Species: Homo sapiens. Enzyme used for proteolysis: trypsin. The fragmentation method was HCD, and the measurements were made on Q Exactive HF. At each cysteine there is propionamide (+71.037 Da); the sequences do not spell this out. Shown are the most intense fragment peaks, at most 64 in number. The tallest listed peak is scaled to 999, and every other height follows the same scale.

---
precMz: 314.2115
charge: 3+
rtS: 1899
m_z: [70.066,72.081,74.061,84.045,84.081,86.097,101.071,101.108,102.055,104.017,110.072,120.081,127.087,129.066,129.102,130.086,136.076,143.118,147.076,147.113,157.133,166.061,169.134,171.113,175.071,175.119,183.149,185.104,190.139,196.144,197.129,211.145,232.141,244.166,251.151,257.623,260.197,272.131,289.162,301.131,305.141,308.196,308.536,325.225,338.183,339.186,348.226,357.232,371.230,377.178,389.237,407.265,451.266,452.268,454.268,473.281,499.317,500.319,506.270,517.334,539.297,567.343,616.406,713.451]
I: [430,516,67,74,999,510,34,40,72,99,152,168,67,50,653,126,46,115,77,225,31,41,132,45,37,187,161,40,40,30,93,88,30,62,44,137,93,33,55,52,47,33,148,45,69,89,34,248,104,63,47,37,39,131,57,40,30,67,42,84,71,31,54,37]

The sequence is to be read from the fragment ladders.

The precursor is at m/z 314.2115, its charge is 3+, and its neutral mass is 939.613 Da.

Here is the y series, read from the C-terminus and starting from water plus a proton (19.018):
y1 147.113: +128.095 = K
y2 260.197: +113.084 = L/I
y3 389.237: +129.040 = E
y4 517.334: +128.097 = K
y5 616.406: +99.072 = V
y6 713.451: +97.045 = P
Last y -> MH+ (whole peptide): 227.17 = a mass that would fit K + V

These steps get as far as (227.17 Da)PVKELK, leaving the gaps open. L is written for L/I.

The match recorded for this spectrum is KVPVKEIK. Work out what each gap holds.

227.17 Da is KV, whose residues add up to 227.163.
The peptide's calculated mass is 939.612 Da.

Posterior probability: 0.99
Labelled peaks:
imm(P): 70.066
imm(V): 72.081
y_1++: 74.061
imm(E-H2O): 84.045
imm(K-NH3): 84.081
imm(L/I): 86.097
a_1: 101.108
imm(E): 102.055
y_1-H2O: 129.102
y_1-NH3: 130.086
y_1: 147.113
b_2-NH3: 211.145
y_2: 260.197
b_3-NH3: 308.196
precursor-NH3+++: 308.536
b_3: 325.225
y_6-H2O++: 348.226
y_6++: 357.232
y_3-H2O: 371.230
y_3: 389.237
b_4-NH3: 407.265
internal-PVKE: 454.268
y_4-H2O: 499.317
y_4: 517.334
y_5: 616.406
y_6: 713.451